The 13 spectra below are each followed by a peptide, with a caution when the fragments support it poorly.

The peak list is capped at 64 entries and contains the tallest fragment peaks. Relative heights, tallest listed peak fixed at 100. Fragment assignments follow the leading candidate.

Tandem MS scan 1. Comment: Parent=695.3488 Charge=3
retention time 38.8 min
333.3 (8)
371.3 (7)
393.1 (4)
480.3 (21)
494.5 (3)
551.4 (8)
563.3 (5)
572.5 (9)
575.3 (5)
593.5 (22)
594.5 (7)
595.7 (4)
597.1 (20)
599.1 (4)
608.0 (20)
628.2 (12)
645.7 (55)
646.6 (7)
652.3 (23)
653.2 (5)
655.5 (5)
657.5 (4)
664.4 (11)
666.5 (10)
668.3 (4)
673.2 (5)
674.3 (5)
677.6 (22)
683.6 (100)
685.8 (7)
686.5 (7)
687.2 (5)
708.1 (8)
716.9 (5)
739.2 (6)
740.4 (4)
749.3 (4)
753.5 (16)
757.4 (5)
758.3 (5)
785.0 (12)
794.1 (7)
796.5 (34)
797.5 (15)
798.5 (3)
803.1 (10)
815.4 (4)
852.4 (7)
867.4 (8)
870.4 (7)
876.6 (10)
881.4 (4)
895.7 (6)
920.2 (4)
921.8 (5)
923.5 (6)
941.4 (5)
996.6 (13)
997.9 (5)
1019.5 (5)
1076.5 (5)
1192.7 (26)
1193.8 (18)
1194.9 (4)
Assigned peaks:
333.3	y3
480.3	y4
551.4	y5
652.3	y6
753.5	y7
996.6	y9
572.5	y10^2
608.0	y11^2
664.4	y12^2
921.8	y17^2
757.4	b7
666.5	b12^2
716.9	b13^2
803.1	b15^2
876.6	b16^2
920.2	b17^2
593.5	b11-H2O^2
708.1	b13-H2O^2
653.2	y6 iso1
Sequences that fit:
  ELGKDTLLAM(ox)DQTTAFSAR (tentative, 50%)
  ELGKDTILAM(ox)DQTTAFSAR (tentative, 50%)
The sequence fits with Ile and with Leu.

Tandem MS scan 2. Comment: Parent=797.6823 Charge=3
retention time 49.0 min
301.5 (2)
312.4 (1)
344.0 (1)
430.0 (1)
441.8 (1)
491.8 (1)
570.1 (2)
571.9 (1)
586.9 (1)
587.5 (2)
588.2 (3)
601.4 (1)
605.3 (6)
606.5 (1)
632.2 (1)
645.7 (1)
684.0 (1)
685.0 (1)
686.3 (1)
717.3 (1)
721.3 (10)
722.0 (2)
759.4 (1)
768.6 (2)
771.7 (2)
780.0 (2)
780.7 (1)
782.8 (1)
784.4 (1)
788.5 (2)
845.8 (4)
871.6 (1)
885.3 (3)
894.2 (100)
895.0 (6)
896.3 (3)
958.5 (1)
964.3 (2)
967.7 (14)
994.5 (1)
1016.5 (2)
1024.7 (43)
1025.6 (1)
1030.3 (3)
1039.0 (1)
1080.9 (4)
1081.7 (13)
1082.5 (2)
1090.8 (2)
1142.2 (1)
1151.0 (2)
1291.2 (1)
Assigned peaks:
845.8	y14^2
894.2	y15^2
967.7	y16^2
1024.7	y17^2
1080.9	y18^2
721.3	y18^3
605.3	b5
588.2	b5-NH3
606.5	b5 iso1
Sequences that fit:
  TEINFPSC(cam)WNGVDLDSEDHR (good, 90%)

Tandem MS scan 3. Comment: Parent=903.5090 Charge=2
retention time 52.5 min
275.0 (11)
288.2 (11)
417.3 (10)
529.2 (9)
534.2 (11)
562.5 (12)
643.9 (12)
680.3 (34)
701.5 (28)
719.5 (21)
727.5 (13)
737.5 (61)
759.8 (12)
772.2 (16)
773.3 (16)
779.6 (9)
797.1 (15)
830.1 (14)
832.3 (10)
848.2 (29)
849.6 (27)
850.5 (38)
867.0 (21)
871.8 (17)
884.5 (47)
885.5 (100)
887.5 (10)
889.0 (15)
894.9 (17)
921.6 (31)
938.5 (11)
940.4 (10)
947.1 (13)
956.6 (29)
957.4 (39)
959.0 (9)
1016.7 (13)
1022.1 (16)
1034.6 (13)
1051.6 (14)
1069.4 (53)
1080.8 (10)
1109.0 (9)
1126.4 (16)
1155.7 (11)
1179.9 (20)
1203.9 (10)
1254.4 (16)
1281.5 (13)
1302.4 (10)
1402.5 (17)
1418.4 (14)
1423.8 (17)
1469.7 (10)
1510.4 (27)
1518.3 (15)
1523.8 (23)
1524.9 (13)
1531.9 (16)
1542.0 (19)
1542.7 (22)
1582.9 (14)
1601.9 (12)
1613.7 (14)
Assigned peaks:
288.2	y2
680.3	y5
737.5	y6
850.5	y7
921.6	y8
1034.6	y9
701.5	b8
885.5	b10
956.6	b11
1069.4	b12
534.2	y4-H2O
1016.7	y9-H2O
938.5	b11-H2O
1051.6	b12-H2O
1613.7	b17-H2O
Sequences that fit:
  ATGVVVSSALALGQYTLR (good, 90%)

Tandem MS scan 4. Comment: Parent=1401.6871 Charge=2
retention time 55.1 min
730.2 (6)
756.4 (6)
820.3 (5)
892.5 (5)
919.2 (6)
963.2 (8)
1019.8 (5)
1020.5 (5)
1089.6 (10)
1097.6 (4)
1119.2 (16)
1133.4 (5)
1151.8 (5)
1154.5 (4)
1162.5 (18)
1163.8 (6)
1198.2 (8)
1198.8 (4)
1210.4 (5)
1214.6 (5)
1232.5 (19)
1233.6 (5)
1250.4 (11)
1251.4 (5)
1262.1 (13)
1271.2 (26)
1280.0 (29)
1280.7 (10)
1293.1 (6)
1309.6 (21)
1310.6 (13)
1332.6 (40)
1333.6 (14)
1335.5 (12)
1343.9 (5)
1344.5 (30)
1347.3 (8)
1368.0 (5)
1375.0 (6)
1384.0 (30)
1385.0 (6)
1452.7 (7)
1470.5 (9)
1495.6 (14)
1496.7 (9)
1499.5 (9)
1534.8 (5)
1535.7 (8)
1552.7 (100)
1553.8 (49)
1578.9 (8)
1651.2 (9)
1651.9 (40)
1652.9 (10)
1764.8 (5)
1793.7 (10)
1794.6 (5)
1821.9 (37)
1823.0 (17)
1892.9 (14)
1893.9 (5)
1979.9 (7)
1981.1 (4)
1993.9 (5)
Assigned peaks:
756.4	y6
1162.5	y9
1332.6	y11
1495.6	y12
1552.7	y13
1651.9	y14
1764.8	y15
1821.9	y16
1892.9	y17
1979.9	y18
1119.2	y21^2
1154.5	y22^2
1198.2	y23^2
1344.5	y25^2
1250.4	b13
1470.5	b15
1534.8	y13-H2O
1535.7	y13-NH3
1133.4	b12-H2O
1232.5	b13-H2O
1452.7	b15-H2O
1280.0	b24^2 or y24^2
1233.6	b13-H2O iso1
1251.4	b13 iso1
1333.6	y11 iso1
1496.7	y12 iso1
1553.8	y13 iso1
1652.9	y14 iso1
1823.0	y16 iso1
1893.9	y17 iso1
1981.1	y18 iso1
Sequences that fit:
  DEYSASLGSAGLVGYGINYEHYIVPK (firm, 99%)

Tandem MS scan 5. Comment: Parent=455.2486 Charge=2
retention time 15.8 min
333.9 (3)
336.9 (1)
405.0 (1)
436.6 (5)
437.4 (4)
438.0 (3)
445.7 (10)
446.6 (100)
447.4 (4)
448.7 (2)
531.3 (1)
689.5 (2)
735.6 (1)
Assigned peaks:
333.9	y6^2
438.0	b4
446.6	precursor-H2O^2
Sequences that fit:
  QDHGALIR (good, 90%)

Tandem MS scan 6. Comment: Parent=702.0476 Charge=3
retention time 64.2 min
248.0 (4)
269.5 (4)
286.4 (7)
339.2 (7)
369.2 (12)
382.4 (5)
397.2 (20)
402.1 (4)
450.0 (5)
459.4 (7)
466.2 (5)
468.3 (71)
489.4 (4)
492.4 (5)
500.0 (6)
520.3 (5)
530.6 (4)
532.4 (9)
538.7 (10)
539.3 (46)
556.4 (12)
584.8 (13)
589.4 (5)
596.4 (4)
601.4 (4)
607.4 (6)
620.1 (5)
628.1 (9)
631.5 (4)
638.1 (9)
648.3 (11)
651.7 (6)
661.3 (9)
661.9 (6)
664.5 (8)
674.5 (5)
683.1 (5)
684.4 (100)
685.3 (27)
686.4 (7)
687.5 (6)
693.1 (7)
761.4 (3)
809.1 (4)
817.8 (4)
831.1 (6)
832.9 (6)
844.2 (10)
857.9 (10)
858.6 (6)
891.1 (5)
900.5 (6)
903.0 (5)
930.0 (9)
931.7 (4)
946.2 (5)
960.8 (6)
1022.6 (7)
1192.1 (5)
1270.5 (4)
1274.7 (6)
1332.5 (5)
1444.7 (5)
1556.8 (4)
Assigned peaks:
532.4	y5
931.7	y9
817.8	y15^2
1274.7	b13
638.1	b13^2
1444.7	b15
556.4	a7
857.9	b18^2 or y16-H2O^2
Sequences that fit:
  SAAAAVLFLTDITGIQAAENK (good, 90%)

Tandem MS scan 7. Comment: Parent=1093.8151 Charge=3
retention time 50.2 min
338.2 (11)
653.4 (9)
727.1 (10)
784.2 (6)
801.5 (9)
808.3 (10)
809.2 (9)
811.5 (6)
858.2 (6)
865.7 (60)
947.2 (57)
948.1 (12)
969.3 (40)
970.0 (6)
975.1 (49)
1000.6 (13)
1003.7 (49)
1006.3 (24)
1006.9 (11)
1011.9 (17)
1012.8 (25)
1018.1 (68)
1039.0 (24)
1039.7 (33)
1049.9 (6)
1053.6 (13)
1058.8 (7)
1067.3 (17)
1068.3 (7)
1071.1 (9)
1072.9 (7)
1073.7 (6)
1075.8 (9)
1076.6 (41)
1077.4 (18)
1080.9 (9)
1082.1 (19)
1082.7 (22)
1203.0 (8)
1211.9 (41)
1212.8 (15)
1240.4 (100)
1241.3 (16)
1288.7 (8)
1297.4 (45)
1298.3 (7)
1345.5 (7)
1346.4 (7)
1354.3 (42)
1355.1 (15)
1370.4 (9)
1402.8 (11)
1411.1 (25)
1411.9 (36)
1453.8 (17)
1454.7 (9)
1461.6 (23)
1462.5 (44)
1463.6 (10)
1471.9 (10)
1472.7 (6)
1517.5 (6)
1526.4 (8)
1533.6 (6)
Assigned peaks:
338.2	y2
811.5	y6
653.4	y11^2
865.7	y14^2
947.2	y15^2
1003.7	y16^2
1039.0	y17^2
1211.9	y20^2
1240.4	y21^2
1297.4	y22^2
1354.3	y23^2
1411.1	y24^2
1461.6	y25^2
975.1	y25^3
1526.4	y26^2
1018.1	y26^3
801.5	b7
858.2	b8
1471.9	b26^2
784.2	b7-NH3
1533.6	b14-NH3
727.1	y12^2 or y18^3
808.3	y20^3 or y13^2
Sequences that fit:
  DIETNNNGPFTALYNYM(ox)NSGHVQTEDYR (firm, 99%)

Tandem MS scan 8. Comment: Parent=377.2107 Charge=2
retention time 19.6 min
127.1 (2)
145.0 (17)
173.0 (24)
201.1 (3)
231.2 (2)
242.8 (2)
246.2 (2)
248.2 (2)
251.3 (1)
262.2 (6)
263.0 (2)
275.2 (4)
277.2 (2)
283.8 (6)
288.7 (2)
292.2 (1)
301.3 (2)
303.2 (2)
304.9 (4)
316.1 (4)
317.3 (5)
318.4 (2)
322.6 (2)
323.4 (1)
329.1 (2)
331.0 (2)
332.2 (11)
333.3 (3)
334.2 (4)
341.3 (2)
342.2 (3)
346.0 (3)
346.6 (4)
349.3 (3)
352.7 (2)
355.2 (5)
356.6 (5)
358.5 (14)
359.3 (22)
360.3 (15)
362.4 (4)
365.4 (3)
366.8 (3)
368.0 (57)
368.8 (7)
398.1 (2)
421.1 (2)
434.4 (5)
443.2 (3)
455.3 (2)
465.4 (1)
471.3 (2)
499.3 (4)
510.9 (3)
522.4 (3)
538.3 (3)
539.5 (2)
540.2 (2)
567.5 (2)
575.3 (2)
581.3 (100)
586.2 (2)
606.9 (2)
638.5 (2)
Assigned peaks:
581.3	y5
173.0	b2
145.0	a2
368.0	precursor-H2O^2
Sequences that fit:
  TAFSVTK (fair, 75%)
  anything else (speculative, 25%)

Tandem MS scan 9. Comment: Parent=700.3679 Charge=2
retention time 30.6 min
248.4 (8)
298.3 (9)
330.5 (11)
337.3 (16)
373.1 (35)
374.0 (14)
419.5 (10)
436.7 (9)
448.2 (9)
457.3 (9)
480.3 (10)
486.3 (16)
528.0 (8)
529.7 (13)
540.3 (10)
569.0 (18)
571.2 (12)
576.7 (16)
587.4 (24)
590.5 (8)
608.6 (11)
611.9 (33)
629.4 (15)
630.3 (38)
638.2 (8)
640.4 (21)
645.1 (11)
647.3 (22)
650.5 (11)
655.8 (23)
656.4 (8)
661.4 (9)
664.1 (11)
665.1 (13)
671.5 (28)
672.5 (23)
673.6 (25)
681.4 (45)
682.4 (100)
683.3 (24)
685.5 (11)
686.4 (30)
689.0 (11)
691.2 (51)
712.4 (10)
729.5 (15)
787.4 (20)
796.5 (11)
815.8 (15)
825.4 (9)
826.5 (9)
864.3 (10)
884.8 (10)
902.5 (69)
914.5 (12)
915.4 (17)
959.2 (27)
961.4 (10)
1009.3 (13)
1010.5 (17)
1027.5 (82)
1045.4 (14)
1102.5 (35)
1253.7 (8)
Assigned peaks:
373.1	y3
486.3	y4
671.5	y6
1045.4	y9
587.4	y10^2
630.3	b5
729.5	b6
914.5	b8
1027.5	b9
1253.7	b11
337.3	b3-H2O
712.4	b6-NH3
1010.5	b9-NH3
691.2	precursor-H2O^2
Sequences that fit:
  LLQC(cam)DVGQIPEK (firm, 99%)

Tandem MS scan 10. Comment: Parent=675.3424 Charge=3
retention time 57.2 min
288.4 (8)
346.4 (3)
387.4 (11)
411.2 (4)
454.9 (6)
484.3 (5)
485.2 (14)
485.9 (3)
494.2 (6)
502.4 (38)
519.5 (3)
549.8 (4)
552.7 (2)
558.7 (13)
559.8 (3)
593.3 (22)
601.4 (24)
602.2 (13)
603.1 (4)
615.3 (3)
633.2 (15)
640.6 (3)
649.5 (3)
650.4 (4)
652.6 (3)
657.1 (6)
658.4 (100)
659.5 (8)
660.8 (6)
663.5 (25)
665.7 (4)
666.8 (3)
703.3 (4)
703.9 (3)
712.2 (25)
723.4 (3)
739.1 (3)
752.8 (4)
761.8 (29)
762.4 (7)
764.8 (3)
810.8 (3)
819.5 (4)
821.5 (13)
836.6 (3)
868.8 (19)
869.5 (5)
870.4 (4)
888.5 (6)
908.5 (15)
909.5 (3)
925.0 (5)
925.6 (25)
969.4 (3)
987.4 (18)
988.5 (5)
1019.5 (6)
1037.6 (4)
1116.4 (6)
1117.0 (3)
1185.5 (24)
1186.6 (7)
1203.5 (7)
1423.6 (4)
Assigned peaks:
288.4	y2
387.4	y3
502.4	y4
601.4	y5
658.4	y6
821.5	y7
908.5	y8
454.9	y8^2
1037.6	y9
519.5	y9^2
633.2	b5
888.5	b8
987.4	b9
558.7	b10^2
1203.5	b11
712.2	b13^2
761.8	b14^2
819.5	b15^2
868.8	b16^2
925.6	b17^2
484.3	y4-H2O
615.3	b5-H2O
1185.5	b11-H2O
593.3	b11-H2O^2
485.2	y4-NH3 or b9-H2O^2
659.5	y6 iso1
909.5	y8 iso1
988.5	b9 iso1
1186.6	b11-H2O iso1
Sequences that fit:
  TPFTWGPTVESYGVDVLR (firm, 99%)

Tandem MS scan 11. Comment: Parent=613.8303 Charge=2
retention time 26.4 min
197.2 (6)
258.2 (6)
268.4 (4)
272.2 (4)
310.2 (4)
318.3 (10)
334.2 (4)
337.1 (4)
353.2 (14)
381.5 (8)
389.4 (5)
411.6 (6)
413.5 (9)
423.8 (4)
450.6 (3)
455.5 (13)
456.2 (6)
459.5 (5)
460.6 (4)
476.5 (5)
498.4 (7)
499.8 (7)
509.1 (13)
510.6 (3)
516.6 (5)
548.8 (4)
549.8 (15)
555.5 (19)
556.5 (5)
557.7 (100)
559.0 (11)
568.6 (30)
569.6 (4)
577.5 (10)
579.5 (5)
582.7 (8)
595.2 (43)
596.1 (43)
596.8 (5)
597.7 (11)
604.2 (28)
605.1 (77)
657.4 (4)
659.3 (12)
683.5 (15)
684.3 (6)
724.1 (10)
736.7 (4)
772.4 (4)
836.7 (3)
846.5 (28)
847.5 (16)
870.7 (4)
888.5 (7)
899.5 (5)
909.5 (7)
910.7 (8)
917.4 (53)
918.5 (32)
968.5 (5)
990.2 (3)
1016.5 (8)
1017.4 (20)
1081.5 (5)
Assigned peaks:
318.3	y3
455.5	y4
568.6	y5
683.5	y6
846.5	y7
917.4	y8
459.5	y8^2
1016.5	y9
509.1	y9^2
557.7	y10^2
310.2	b3
381.5	b4
659.3	b6
899.5	y8-H2O
605.1	precursor-H2O^2
569.6	y5 iso1
684.3	y6 iso1
847.5	y7 iso1
918.5	y8 iso1
Sequences that fit:
  LPVAYDIHGNK (firm, 99%)

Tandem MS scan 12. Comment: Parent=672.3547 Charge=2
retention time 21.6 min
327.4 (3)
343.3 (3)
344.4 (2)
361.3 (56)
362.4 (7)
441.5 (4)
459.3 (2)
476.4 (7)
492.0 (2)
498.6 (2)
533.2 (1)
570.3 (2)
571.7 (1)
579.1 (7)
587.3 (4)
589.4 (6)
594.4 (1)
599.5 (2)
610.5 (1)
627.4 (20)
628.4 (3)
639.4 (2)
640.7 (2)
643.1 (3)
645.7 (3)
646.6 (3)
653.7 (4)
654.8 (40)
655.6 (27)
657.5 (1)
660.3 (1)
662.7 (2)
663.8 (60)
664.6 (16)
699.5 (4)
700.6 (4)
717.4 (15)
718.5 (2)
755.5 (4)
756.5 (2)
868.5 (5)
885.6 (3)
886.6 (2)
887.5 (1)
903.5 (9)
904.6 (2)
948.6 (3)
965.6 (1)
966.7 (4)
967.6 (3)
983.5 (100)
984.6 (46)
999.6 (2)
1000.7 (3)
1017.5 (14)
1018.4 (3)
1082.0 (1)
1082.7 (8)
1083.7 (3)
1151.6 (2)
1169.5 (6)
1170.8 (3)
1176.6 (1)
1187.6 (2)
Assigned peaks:
361.3	y3
476.4	y4
589.4	y5
717.4	y6
903.5	y8
1017.5	y9
587.3	y10^2
327.4	b3
627.4	b6
755.5	b7
868.5	b8
983.5	b9
1082.7	b10
1169.5	b11
343.3	y3-H2O
699.5	y6-H2O
885.6	y8-H2O
966.7	b9-NH3
663.8	precursor-H2O^2
362.4	y3 iso1
628.4	b6 iso1
718.5	y6 iso1
756.5	b7 iso1
904.6	y8 iso1
967.6	b9-NH3 iso1
984.6	b9 iso1
1018.4	y9 iso1
1083.7	b10 iso1
Sequences that fit:
  GLRNGEQLDVSR (firm, 99%)

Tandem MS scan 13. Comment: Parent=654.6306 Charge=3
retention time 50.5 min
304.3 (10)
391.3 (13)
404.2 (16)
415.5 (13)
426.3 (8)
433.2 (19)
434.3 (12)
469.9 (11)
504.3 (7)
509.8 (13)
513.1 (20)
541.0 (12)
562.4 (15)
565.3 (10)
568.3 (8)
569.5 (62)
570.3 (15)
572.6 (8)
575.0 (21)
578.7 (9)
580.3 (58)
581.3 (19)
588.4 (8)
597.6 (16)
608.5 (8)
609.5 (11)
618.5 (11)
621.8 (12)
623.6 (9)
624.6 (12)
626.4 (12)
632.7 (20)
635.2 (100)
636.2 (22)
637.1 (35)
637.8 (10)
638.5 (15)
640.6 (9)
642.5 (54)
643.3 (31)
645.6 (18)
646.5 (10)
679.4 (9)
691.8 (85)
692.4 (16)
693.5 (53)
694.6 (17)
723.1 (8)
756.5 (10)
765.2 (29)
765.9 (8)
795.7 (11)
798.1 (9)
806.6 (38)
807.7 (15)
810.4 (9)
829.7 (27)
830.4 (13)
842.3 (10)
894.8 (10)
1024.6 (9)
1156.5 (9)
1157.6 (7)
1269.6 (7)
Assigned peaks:
304.3	y2
433.2	y3
580.3	y4
693.5	y5
806.6	y6
1024.6	y8
810.4	b8
469.9	b10^2
1156.5	b12
578.7	b12^2
1269.6	b13
635.2	b13^2
691.8	b14^2
894.8	b17^2
562.4	y4-H2O
608.5	b5-NH3
504.3	b11-H2O^2
626.4	b13-H2O^2
756.5	b15-H2O^2
513.1	y8^2 or b11^2
581.3	y4 iso1
694.6	y5 iso1
807.7	y6 iso1
1157.6	b12 iso1
Sequences that fit:
  QM(ox)SFDGGAGASMIIFEER (firm, 98%)

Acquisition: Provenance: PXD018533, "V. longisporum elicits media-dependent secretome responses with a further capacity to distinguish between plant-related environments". Taxonomy: Verticillium longisporum. The sample: strain: Vl43; material: culture supernatant (exoproteome); medium: simulated xylem medium; time: 4 days in test medium after 4 days pre-culture. Enzyme used for proteolysis: trypsin. Fragmentation was carried out by CID, with LTQ Orbitrap Velos as the instrument. MS2 resolution: low (0.5 m/z tolerance).